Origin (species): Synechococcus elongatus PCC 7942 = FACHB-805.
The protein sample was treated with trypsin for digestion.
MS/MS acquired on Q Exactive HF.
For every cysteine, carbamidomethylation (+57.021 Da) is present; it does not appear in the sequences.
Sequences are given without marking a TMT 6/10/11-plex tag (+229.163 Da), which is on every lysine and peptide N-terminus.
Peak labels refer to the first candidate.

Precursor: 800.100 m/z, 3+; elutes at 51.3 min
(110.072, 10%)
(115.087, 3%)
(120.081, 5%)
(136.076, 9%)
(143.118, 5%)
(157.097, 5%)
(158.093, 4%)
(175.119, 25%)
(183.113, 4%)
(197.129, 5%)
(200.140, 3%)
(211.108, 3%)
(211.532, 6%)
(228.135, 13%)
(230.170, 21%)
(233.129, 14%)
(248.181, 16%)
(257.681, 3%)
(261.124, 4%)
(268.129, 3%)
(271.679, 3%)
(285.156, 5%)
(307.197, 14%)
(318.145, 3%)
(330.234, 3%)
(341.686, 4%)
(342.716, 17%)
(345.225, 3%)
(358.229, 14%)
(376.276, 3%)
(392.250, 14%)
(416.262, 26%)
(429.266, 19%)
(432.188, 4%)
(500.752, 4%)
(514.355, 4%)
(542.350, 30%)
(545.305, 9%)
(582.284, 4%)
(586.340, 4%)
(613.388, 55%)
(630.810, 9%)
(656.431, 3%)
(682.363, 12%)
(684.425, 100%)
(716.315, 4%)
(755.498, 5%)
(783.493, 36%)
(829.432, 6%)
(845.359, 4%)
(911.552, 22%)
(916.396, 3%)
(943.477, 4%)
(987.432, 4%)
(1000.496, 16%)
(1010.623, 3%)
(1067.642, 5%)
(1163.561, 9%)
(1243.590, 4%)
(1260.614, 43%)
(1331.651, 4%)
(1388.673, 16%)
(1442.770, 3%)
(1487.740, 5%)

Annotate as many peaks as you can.
684.425 [b5+] | 613.388 [b4+] | 1260.614 [y11+] | 783.493 [b6+] | 542.350 [b3+] | 416.262 [y4+] | 175.119 [y1+] | 911.552 [b7+] | 230.170 [cleaved tag] | 429.266 [b2+] | 1000.496 [y9+] | 1388.673 [y13+] | 358.229 [b1+] | 233.129 [int. PY-CO] | 228.135 [int. VQ] | 682.363 [y6+] | 110.072 [imm. H] | 545.305 [y5+] | 1163.561 [y10+] | 136.076 [imm. Y] | 630.810 [y11++] | 829.432 [y7+] | 1067.642 [b9+] | 1487.740 [y14+] | 285.156 [int. QVG] | 157.097 [int. VG] | 120.081 [imm. F] | 755.498 [a6+] | 261.124 [int. PY] | 158.093 [y1-NH3+] | 582.284 [y10++] | 514.355 [a3+] | 1331.651 [y12+] | 1243.590 [y11-NH3+] | 341.686 [y6++] | 500.752 [y9++] | 716.315 [int. PYGNFH] | 432.188 [int. PYGN] | 943.477 [y8+] | 1010.623 [b8+] | 200.140 [int. VQ-CO] | 318.145 [int. PYG] | 656.431 [a5+] | 345.225 [y3+] | 330.234 [a1+]

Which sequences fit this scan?
  QAIAAVQVGAPYGNFHEAAVR - 0.99

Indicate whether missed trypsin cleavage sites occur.
Zero.